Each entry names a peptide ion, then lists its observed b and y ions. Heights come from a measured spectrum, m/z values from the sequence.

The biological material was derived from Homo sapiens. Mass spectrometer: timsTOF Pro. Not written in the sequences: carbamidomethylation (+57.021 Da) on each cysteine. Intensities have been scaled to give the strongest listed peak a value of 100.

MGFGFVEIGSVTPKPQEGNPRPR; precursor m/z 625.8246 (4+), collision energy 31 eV
272.172 43 y2
336.138 22 b3
393.159 10 b4
413.220 10 y7(2+)
525.776 56 y9(2+)
638.349 92 y11(2+)
639.369 100 y5
688.873 27 y12(2+)
696.390 30 y6
738.408 43 y13(2+)
781.924 67 y14(2+)
810.434 44 y15(2+)
866.976 56 y16(2+)
931.461 69 b18(2+)
931.498 84 y17(2+)
981.032 43 y18(2+)
1050.544 23 y9
1275.692 12 y11
1376.739 11 y12

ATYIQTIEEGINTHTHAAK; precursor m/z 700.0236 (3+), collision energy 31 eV
289.187 33 y3
336.155 28 b3
426.246 31 y4
449.239 71 b4
525.278 74 y10(2+)
527.294 17 y5
577.298 24 b5
589.799 35 y11(2+)
654.321 15 y12(2+)
664.353 34 y6
678.346 34 b6
710.863 36 y13(2+)
761.386 65 y14(2+)
765.400 17 y7
825.416 100 y15(2+)
879.443 47 y8
881.958 14 y16(2+)
963.489 47 y17(2+)
1049.549 28 y10
1106.536 35 b10
1178.591 26 y11
1307.634 12 y12
1420.718 6 y13
1521.766 17 y14

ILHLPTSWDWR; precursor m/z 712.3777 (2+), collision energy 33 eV
361.198 81 y2
364.234 41 b3
477.318 42 b4
662.305 24 y4
749.337 10 y5
850.384 16 y6
947.437 100 y7
1060.521 31 y8
1063.557 19 b9
1197.580 10 y9